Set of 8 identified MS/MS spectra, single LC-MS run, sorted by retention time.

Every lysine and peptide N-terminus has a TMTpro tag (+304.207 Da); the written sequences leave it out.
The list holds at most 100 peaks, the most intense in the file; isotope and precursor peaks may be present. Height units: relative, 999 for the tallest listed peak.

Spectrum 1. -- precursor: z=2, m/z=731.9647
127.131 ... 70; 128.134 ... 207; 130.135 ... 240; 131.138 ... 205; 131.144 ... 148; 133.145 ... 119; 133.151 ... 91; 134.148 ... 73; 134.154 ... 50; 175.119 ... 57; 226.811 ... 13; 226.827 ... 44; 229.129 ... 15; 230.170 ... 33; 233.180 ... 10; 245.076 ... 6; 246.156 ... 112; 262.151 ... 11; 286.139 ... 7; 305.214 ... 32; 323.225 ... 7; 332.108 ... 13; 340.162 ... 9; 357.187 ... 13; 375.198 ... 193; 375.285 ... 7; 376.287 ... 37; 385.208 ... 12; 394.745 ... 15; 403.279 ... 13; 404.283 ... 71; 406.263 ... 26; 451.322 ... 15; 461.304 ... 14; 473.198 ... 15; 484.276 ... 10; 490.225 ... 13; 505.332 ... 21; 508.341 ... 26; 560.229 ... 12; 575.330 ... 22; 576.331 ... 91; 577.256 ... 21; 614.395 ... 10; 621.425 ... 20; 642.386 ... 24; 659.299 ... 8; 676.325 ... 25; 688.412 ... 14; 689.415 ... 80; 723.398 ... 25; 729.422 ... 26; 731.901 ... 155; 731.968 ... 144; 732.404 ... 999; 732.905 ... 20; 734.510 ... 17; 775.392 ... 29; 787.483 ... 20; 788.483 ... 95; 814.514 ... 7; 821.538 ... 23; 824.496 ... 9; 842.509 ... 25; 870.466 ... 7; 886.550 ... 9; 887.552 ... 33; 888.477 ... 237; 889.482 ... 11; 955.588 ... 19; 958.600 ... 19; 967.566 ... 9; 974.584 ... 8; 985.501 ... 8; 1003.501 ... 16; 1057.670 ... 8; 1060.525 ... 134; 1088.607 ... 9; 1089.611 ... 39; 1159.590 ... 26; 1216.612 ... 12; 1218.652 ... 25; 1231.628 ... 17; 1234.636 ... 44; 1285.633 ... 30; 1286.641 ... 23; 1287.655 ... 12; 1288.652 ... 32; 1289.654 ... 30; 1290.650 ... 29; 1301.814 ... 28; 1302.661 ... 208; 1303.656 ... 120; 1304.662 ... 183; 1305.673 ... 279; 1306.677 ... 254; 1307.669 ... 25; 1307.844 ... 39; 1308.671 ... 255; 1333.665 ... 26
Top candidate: TVHSLLGK
Chance of being right: 90%
Alternatives: none close
Modified residues: only the fixed ones
Calculated monoisotopic mass: 1461.9164 Da
Intensity explained: 27%
Backbone bonds with an ion: 7 of 7
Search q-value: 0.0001
Order taken from the database: none
Identified fragments:
mz,ion
127.131,tag reporter
128.134,tag reporter
130.135,tag reporter
131.138,tag reporter
131.144,tag reporter
133.145,tag reporter
133.151,tag reporter
134.148,tag reporter
134.154,tag reporter
305.214,intact tag
406.263,b1
451.322,y1
505.332,b2
508.341,y2
614.395,a3
621.425,y3
642.386,b3
729.422,b4
731.968,prec++
734.510,y4
814.514,a5
821.538,y5
824.496,b5-H2O
842.509,b5
955.588,b6
958.600,y6
1057.670,y7
Another precursor seems to contribute: VGDIVVSDEAR, 2+, precursor 732.40. Ions: y1 175.119, y2 246.156, y3 375.198, b2 461.304, y4 490.225, b3 576.331, y5 577.256, y6 676.325, b4 689.415, y7 775.392, b5 788.483, b6 887.552, y8 888.477, b7 974.584, y9 1003.501, y10 1060.525, b8 1089.611, b9 1218.652

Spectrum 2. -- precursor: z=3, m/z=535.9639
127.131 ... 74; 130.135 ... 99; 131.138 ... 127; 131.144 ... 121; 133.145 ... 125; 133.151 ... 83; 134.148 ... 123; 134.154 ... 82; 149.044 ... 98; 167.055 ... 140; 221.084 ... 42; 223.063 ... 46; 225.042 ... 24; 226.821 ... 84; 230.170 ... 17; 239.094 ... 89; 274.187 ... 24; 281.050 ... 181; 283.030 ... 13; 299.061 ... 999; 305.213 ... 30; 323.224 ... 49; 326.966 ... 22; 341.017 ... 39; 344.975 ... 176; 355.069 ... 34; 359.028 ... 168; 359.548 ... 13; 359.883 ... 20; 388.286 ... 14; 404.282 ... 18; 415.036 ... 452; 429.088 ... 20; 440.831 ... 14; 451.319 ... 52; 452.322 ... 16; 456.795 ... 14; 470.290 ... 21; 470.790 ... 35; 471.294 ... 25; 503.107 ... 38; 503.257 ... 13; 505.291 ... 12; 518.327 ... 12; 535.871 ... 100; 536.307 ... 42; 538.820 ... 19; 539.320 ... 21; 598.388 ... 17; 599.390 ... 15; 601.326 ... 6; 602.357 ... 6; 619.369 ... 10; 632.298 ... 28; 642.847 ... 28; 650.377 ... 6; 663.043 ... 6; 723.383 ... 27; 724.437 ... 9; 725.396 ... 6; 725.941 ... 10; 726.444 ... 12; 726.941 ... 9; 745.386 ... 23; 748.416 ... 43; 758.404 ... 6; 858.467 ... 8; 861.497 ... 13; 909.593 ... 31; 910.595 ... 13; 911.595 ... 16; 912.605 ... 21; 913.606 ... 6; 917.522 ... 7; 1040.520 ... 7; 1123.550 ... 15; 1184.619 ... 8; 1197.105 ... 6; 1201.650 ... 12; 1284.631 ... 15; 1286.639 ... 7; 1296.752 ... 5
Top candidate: VGGTELIENDVR
Chance of being right: 90%
Alternatives: none close
Modified residues: only the fixed ones
Calculated monoisotopic mass: 1604.8694 Da
Intensity explained: 23%
Backbone bonds with an ion: 8 of 11
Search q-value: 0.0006
Order taken from the database: N9-D10, V11-R12
Identified fragments:
mz,ion
127.131,tag reporter
130.135,tag reporter
131.138,tag reporter
131.144,tag reporter
133.145,tag reporter
133.151,tag reporter
134.148,tag reporter
134.154,tag reporter
274.187,y2
305.213,intact tag
404.282,b1
503.257,y4
518.327,b3
619.369,b4
632.298,y5
745.386,y6
748.416,b5
858.467,y7
861.497,b6

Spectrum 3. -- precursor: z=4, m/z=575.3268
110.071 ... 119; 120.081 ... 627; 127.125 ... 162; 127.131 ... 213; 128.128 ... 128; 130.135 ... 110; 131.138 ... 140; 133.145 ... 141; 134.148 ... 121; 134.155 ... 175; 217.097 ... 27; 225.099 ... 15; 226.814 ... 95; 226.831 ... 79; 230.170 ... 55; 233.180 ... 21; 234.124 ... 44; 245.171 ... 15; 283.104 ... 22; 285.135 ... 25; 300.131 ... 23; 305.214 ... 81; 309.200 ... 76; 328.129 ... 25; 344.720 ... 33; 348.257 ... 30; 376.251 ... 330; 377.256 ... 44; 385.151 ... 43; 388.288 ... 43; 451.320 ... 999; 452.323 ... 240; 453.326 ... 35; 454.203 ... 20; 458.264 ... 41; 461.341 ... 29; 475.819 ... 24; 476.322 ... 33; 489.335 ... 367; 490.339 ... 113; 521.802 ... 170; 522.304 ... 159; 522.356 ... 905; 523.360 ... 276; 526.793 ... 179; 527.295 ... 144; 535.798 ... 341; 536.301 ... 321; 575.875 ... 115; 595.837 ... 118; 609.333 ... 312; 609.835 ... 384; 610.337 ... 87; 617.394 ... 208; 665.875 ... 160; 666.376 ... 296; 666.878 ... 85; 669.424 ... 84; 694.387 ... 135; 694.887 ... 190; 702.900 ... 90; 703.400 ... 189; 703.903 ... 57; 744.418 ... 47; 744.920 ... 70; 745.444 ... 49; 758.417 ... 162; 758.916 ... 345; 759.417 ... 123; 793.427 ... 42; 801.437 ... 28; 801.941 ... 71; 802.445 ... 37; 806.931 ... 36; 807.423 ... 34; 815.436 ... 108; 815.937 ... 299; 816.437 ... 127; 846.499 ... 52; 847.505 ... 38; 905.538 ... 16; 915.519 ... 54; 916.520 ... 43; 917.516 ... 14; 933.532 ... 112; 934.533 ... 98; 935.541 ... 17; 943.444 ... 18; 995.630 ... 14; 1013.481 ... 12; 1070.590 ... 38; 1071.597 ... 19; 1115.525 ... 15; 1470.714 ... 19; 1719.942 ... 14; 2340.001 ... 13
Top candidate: ALQAGTSHFLGQNFAK
Chance of being right: 99%
Alternatives: none close
Modified residues: only the fixed ones
Calculated monoisotopic mass: 2297.2777 Da
Intensity explained: 72%
Backbone bonds with an ion: 13 of 15
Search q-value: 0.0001
Order taken from the database: A4-T6
Identified fragments:
mz,ion
110.071,immonium H
120.081,immonium F
127.125,tag reporter
127.131,tag reporter
128.128,tag reporter
130.135,tag reporter
131.138,tag reporter
133.145,tag reporter
134.148,tag reporter
134.155,tag reporter
225.099,internal SH
285.135,internal HF
300.131,internal GQN
305.214,intact tag
348.257,a1
376.251,b1
377.256,b1 iso1
451.320,y1
452.323,y1 iso1
453.326,y1 iso2
461.341,a2
489.335,b2
490.339,b2 iso1
522.356,y2
523.360,y2 iso1
526.793,b8-H2O++
527.295,b8-H2O++ iso1
535.798,b8++
536.301,b8++ iso1
609.333,b9++
609.835,b9++ iso1
610.337,b9++ iso2
617.394,b3
665.875,b10++
669.424,y3
694.387,b11++
694.887,b11++ iso1
758.417,b12++
815.436,b13++
846.499,b6
847.505,b6 iso1
905.538,a7
915.519,b7-H2O
916.520,b7-H2O iso1
917.516,b7-H2O iso2
933.532,b7
934.533,b7 iso1
935.541,b7 iso2
1070.590,b8
1071.597,b8 iso1

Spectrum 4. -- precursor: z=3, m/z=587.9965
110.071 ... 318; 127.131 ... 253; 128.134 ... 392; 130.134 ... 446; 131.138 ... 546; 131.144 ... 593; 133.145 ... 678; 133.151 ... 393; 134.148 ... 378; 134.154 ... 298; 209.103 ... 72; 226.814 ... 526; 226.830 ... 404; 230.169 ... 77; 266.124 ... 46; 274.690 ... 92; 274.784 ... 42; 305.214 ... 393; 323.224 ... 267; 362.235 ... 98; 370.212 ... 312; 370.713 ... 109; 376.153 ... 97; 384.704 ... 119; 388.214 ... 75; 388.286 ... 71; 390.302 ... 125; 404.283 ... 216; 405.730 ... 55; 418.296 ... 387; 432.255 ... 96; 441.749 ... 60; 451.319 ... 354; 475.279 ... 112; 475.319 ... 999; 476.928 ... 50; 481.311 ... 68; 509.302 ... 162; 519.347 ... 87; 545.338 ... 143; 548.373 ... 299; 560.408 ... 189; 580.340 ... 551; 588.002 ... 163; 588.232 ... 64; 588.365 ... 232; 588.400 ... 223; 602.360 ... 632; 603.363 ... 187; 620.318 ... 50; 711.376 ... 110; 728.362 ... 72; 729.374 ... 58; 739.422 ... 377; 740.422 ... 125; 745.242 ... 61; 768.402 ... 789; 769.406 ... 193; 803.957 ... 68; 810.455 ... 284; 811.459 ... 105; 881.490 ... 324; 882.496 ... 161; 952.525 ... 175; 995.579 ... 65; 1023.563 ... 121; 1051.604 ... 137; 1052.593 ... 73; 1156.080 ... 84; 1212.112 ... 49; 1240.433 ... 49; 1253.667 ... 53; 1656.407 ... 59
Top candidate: GFAMGLAAHGLGTVR
Chance of being right: 99%
Alternatives: none close
Modified residues: only the fixed ones
Calculated monoisotopic mass: 1760.9680 Da
Intensity explained: 63%
Backbone bonds with an ion: 11 of 14
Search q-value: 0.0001
Order taken from the database: G12-R15
Identified fragments:
mz,ion
110.071,immonium H
127.131,tag reporter
128.134,tag reporter
130.134,tag reporter
131.138,tag reporter
131.144,tag reporter
133.145,tag reporter
133.151,tag reporter
134.148,tag reporter
134.154,tag reporter
209.103,internal AH
266.124,internal AHG
305.214,intact tag
362.235,b1
370.212,y7++
370.713,y7++ iso1
405.730,y8++
432.255,y4
481.311,a2
509.302,b2
545.338,y5
580.340,b3
602.360,y6
603.363,y6 iso1
711.376,b4
739.422,y7
740.422,y7 iso1
768.402,b5
769.406,b5 iso1
810.455,y8
811.459,y8 iso1
881.490,b6
882.496,b6 iso1
952.525,b7
1023.563,b8
1051.604,y11
1253.667,y13

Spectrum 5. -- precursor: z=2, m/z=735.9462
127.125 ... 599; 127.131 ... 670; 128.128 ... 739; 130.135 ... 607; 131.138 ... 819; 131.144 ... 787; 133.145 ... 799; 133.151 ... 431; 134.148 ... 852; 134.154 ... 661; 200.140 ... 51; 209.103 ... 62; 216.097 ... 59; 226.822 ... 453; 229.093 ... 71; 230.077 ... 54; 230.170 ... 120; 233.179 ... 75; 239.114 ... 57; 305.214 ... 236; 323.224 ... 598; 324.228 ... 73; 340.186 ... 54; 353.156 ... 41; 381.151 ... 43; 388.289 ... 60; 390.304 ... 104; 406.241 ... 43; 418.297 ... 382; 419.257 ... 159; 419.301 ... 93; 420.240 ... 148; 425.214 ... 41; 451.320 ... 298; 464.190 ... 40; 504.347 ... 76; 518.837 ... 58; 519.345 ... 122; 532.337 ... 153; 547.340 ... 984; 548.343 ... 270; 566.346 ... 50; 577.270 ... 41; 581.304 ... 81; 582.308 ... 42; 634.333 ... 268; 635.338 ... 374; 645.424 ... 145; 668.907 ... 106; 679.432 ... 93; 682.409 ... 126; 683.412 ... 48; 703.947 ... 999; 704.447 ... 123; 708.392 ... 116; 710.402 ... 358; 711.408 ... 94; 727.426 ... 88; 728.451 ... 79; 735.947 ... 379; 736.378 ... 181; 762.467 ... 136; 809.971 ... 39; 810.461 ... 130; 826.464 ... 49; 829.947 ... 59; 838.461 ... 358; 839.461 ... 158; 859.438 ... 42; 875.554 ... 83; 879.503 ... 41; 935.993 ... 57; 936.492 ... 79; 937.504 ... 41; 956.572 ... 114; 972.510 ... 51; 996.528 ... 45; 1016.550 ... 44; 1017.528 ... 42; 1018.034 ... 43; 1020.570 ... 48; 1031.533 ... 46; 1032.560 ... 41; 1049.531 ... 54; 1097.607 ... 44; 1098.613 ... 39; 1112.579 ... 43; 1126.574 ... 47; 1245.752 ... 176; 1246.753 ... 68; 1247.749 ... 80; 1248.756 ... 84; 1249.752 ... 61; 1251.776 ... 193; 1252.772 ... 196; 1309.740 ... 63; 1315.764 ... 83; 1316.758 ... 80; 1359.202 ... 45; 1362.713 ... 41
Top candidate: NLLM[+15.9949]LDK
Chance of being right: 90%
Alternatives: none close
Modified residues: oxidation on M4
Calculated monoisotopic mass: 1469.8773 Da
Intensity explained: 54%
Backbone bonds with an ion: 6 of 6
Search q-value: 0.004
Order taken from the database: none
Identified fragments:
mz,ion
127.125,tag reporter
127.131,tag reporter
128.128,tag reporter
130.135,tag reporter
131.138,tag reporter
131.144,tag reporter
133.145,tag reporter
133.151,tag reporter
134.148,tag reporter
134.154,tag reporter
305.214,intact tag
419.257,b1
451.320,y1
504.347,a2
532.337,b2
566.346,y2
645.424,b3
679.432,y3
703.947,prec-CH4SO++
704.447,prec-CH4SO++ iso1
727.426,prec-NH3++
735.947,prec++
762.467,y4-CH4SO
826.464,y4
875.554,y5-CH4SO
956.572,b6-CH4SO
1020.570,b6

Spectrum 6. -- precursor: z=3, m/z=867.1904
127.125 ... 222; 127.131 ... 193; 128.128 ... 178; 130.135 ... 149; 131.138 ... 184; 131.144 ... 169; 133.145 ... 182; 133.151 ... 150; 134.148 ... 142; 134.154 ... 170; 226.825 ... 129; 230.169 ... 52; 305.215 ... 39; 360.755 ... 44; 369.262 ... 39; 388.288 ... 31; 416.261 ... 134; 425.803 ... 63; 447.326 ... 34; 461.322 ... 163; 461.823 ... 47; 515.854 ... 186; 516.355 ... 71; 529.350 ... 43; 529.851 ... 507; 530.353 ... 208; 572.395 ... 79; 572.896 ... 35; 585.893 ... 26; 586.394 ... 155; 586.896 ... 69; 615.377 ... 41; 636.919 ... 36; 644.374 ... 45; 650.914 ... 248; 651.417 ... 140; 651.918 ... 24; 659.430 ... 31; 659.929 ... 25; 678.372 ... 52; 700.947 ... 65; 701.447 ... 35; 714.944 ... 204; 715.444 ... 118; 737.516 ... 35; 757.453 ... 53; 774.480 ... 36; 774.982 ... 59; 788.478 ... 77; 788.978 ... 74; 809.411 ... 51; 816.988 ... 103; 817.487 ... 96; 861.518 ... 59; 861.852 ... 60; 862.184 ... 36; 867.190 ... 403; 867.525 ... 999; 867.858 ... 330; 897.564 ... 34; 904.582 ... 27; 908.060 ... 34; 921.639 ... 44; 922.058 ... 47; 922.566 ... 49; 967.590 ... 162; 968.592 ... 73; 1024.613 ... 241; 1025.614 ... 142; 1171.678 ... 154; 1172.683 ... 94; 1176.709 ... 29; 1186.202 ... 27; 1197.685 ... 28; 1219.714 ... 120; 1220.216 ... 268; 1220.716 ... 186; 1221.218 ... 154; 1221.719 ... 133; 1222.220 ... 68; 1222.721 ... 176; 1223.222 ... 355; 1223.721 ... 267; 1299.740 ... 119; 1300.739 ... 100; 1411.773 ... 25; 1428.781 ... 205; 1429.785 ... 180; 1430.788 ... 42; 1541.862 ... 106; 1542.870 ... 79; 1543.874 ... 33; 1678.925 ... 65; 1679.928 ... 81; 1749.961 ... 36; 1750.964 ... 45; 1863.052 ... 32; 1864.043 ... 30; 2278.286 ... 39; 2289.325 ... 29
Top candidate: KLAHIEQFGPILVEGLAR
Chance of being right: 99%
Alternatives: none close
Modified residues: only the fixed ones
Calculated monoisotopic mass: 2598.5507 Da
Intensity explained: 73%
Backbone bonds with an ion: 12 of 17
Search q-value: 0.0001
Order taken from the database: P10-I11, V13-E14, G15-R18
Identified fragments:
mz,ion
127.125,tag reporter
127.131,tag reporter
128.128,tag reporter
130.135,tag reporter
131.138,tag reporter
131.144,tag reporter
133.145,tag reporter
133.151,tag reporter
134.148,tag reporter
134.154,tag reporter
305.215,intact tag
369.262,b1++
416.261,y4
425.803,b2++
461.322,b3++
461.823,b3++ iso1
529.851,b4++
530.353,b4++ iso1
586.394,b5++
586.896,b5++ iso1
644.374,y6
650.914,b6++
651.417,b6++ iso1
651.918,b6++ iso2
714.944,b7++
715.444,b7++ iso1
737.516,b1
757.453,y7
788.478,b8++
788.978,b8++ iso1
816.988,b9++
817.487,b9++ iso1
861.518,prec-NH3+++
861.852,prec-NH3+++ iso1
862.184,prec-NH3+++ iso2
867.190,prec+++
867.525,prec+++ iso1
867.858,prec+++ iso2
921.639,b3
922.058,b11++
922.566,b11++ iso1
967.590,y9
968.592,y9 iso1
1024.613,y10
1025.614,y10 iso1
1171.678,y11
1172.683,y11 iso1
1299.740,y12
1300.739,y12 iso1
1428.781,y13
1429.785,y13 iso1
1430.788,y13 iso2
1541.862,y14
1542.870,y14 iso1
1543.874,y14 iso2
1678.925,y15
1679.928,y15 iso1
1749.961,y16
1750.964,y16 iso1
1863.052,y17
1864.043,y17 iso1

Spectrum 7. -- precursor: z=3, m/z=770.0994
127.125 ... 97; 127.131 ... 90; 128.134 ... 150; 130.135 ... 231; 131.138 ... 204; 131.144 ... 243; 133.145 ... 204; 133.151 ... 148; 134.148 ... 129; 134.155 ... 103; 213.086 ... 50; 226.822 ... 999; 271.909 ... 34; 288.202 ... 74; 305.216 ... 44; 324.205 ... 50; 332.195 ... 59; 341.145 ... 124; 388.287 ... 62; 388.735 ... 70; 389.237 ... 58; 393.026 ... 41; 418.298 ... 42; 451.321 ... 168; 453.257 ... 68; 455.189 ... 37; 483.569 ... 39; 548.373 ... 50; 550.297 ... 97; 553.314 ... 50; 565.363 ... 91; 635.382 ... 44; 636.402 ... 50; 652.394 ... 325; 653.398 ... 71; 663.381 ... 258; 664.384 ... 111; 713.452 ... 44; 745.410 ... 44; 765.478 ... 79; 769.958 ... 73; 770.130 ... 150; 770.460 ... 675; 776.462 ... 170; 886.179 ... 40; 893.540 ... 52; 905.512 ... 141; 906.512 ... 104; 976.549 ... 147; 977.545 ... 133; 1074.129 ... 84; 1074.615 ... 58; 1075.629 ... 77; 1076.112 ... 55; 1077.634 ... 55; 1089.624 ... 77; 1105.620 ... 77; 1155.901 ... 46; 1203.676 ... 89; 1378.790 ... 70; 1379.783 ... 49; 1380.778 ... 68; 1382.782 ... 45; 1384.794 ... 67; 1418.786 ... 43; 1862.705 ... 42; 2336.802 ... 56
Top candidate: MNLLEALNPDQISNK
Chance of being right: 99%
Alternatives: none close
Modified residues: only the fixed ones
Calculated monoisotopic mass: 2307.2754 Da
Intensity explained: 54%
Backbone bonds with an ion: 12 of 14
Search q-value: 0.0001
Order taken from the database: M1-N2, P9-D10
Identified fragments:
mz,ion
127.125,tag reporter
127.131,tag reporter
128.134,tag reporter
130.135,tag reporter
131.138,tag reporter
131.144,tag reporter
133.145,tag reporter
133.151,tag reporter
134.148,tag reporter
134.155,tag reporter
213.086,internal PD
305.216,intact tag
341.145,internal PDQ
451.321,y1
455.189,internal NPDQ
550.297,b2
553.314,y7++
565.363,y2
635.382,a3
652.394,y3
653.398,y3 iso1
663.381,b3
664.384,b3 iso1
765.478,y4
776.462,b4
893.540,y5
905.512,b5
906.512,b5 iso1
976.549,b6
977.545,b6 iso1
1089.624,b7
1105.620,y7
1203.676,b8

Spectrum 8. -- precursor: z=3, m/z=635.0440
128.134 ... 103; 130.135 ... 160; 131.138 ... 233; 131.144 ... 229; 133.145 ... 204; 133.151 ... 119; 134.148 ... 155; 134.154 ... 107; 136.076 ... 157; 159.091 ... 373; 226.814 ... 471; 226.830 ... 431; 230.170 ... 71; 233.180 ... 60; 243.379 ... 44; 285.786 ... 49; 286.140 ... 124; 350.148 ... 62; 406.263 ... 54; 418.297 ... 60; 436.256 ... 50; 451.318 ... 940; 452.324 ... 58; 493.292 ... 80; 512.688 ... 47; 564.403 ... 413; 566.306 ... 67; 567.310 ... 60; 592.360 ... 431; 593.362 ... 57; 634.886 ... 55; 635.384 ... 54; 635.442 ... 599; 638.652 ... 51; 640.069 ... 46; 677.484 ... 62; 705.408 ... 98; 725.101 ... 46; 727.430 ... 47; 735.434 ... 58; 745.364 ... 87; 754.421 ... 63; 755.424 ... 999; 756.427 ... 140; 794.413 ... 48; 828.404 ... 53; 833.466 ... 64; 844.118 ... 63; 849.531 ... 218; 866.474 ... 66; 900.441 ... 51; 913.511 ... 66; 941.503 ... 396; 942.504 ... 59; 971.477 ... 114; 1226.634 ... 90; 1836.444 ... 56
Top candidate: TSVYWIGDLIK
Chance of being right: 99%
Alternatives: none close
Modified residues: only the fixed ones
Calculated monoisotopic mass: 1902.1112 Da
Intensity explained: 67%
Backbone bonds with an ion: 9 of 10
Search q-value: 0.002
Order taken from the database: G7-D8
Identified fragments:
mz,ion
128.134,tag reporter
130.135,tag reporter
131.138,tag reporter
131.144,tag reporter
133.145,tag reporter
133.151,tag reporter
134.148,tag reporter
134.154,tag reporter
136.076,immonium Y
159.091,immonium W
286.140,internal IGD
350.148,internal YW
406.263,b1
451.318,y1
452.324,y1 iso1
493.292,b2
564.403,y2
592.360,b3
593.362,b3 iso1
677.484,y3
727.430,a4
755.424,b4
756.427,b4 iso1
849.531,y5
913.511,a5
941.503,b5
942.504,b5 iso1
1226.634,b8

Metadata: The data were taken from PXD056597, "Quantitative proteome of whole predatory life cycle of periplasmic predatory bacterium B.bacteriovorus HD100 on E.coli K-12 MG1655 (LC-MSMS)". Species: Bdellovibrio bacteriovorus HD100. Sample conditions: strain: HD100 and K-12 MG1655; material: cell pellet; genotype: wild type; medium: Ca/HEPES buffer. Enzyme: trypsin. Mass spectrometer used: Orbitrap Fusion Lumos.